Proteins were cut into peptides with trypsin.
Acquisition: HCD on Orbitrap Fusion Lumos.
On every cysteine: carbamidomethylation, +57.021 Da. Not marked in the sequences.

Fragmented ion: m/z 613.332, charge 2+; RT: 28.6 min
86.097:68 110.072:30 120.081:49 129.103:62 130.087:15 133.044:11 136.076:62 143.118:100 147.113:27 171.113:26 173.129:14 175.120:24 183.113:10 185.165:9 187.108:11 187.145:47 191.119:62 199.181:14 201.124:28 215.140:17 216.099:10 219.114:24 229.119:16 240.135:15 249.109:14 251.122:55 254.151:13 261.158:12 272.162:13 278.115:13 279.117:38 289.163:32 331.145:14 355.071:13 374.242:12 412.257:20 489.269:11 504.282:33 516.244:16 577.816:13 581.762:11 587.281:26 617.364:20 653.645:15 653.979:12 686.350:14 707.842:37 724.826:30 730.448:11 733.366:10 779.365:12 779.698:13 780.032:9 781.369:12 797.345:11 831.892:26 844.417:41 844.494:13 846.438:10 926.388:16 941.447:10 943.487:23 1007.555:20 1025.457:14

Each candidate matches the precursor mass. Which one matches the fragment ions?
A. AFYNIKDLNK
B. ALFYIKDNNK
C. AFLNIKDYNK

Option A, AFYNIKDLNK. Matches among the b and y ions: 11 for A, 3 for B and 6 for C.

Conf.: 99%
Assigned peaks:
86.10	imm L/I
120.08	imm F
129.10	y1-H2O
130.09	y1-NH3
136.08	imm Y
147.11	y1
191.12	a2
219.11	b2
261.16	y2
374.24	y3
489.27	y4
504.28	y8++
577.82	y9++
617.36	y5
730.45	y6
844.49	y7
1007.56	y8